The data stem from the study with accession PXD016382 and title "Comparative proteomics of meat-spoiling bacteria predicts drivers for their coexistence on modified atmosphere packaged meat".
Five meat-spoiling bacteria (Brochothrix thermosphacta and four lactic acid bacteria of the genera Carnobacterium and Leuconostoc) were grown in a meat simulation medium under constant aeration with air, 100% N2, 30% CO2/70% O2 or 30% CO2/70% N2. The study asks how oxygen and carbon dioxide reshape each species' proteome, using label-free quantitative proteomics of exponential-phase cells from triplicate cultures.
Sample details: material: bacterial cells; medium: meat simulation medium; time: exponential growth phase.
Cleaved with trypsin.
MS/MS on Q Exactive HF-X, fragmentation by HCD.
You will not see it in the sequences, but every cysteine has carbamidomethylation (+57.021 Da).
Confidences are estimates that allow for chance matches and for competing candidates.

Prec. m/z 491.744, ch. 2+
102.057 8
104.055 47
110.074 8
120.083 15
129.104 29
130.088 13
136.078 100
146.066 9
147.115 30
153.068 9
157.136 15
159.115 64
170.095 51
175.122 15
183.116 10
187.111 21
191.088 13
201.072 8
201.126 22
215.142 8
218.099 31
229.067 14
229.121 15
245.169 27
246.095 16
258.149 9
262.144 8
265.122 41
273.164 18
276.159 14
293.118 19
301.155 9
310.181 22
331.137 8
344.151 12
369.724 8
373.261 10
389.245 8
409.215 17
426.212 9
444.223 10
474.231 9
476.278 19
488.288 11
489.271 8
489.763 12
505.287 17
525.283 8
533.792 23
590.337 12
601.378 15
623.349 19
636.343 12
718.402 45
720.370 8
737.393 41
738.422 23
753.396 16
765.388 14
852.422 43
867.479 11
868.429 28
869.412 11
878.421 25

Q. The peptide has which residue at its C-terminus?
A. Lysine (K).

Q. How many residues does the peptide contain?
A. Residues: 8.

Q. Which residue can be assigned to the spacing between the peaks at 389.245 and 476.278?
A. A difference of 87.033 is observed; it matches serine (S), residue mass 87.032.

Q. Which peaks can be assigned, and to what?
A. 147.12 [y1+], 276.16 [y2+], 389.25 [y3+], 476.28 [y4+], 623.35 [y5+], 737.39 [y6+], 868.43 [y7+], 246.10 [b2+], 129.10 [y1-H2O+], 130.09 [y1-NH3+], 258.15 [y2-H2O+], 720.37 [y6-NH3+], 426.21 [y7-NH3++], 229.07 [b2-NH3+], 218.10 [a2+], 102.06 [immonium E], 104.06 [immonium M], 120.08 [immonium F]

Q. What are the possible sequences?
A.
1) NMNFSIEK | almost certain, 99%
Likely interfering peptide: YEIAQEHLDVVR, charge 3, m/z 491.26; its peaks: 175.12 [y1+], 293.12 [b2+], 373.26 [y3+], 488.29 [y4+], 601.38 [y5+], 867.48 [y7+]